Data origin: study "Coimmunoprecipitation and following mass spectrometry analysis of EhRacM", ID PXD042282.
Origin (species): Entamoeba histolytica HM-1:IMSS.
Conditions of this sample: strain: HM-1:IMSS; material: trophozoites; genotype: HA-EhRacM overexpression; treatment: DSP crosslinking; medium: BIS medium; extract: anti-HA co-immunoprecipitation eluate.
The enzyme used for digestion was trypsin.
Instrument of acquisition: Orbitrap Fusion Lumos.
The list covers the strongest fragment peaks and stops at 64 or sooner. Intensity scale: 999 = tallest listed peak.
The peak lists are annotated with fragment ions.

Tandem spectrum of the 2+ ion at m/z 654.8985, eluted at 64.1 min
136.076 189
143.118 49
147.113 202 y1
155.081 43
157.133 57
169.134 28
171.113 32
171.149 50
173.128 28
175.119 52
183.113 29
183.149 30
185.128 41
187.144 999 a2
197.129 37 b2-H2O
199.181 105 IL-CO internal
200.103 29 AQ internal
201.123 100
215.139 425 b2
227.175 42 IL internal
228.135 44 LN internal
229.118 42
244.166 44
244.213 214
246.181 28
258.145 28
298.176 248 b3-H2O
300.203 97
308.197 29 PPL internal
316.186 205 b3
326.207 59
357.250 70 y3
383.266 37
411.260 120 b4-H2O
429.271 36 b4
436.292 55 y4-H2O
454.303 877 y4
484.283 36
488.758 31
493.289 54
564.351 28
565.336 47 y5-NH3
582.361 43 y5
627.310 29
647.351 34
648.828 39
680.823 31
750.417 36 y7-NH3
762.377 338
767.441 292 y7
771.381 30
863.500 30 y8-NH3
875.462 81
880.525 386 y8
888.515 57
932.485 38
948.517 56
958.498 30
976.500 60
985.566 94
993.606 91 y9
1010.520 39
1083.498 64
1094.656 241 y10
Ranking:
1) TITILNAQPPLK (99%)
Formula: C60H105N15O17 | Calculated monoisotopic mass: 1307.7813 Da | Explained intensity: 66% | Cleavages seen: 8 of 11 | Neutral mass: 1307.782 Da